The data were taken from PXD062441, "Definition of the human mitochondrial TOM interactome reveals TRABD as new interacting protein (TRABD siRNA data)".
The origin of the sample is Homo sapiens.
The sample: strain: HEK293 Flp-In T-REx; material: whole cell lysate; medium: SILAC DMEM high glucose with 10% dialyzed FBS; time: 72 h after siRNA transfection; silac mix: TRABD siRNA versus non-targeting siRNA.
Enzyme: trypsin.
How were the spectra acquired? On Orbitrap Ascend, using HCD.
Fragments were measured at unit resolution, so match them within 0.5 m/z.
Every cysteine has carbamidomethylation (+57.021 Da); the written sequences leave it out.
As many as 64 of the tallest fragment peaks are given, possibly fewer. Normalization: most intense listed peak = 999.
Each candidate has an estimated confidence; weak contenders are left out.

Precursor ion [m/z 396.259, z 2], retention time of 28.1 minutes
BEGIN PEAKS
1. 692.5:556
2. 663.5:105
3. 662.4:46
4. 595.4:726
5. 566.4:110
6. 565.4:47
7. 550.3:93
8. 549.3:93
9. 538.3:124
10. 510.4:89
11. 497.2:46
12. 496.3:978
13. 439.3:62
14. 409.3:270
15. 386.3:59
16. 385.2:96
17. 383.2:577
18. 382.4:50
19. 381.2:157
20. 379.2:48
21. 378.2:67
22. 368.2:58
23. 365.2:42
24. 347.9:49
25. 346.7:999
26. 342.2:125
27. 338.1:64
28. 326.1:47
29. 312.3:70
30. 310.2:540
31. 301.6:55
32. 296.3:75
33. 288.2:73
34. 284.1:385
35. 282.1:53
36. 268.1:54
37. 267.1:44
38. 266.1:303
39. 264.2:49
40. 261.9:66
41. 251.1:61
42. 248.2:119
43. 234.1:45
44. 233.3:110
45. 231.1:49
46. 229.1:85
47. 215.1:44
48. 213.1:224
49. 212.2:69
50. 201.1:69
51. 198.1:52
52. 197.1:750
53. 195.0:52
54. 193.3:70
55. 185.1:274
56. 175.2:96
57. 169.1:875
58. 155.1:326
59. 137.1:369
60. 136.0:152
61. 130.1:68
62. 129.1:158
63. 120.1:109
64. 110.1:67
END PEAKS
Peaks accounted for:
- 137.1: y1-H2O
- 155.1: y1
- 169.1: a2
- 197.1: b2
- 268.1: a3
- 284.1: y2
- 296.3: b3
- 346.7: y6++
- 365.2: y3-H2O
- 381.2: a4
- 383.2: y3
- 409.3: b4
- 496.3: y4
- 497.2: y4 isotope
- 595.4: y5
- 692.5: y6
Top hit: VPVIVEK[Label:13C(6)15N(2)] [99%]
Calculated monoisotopic mass: 790.5044 Da | Share of listed intensity explained: 61% | Bond coverage: 6 of 6 | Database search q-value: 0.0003 | Order not fixed by the main ion series: none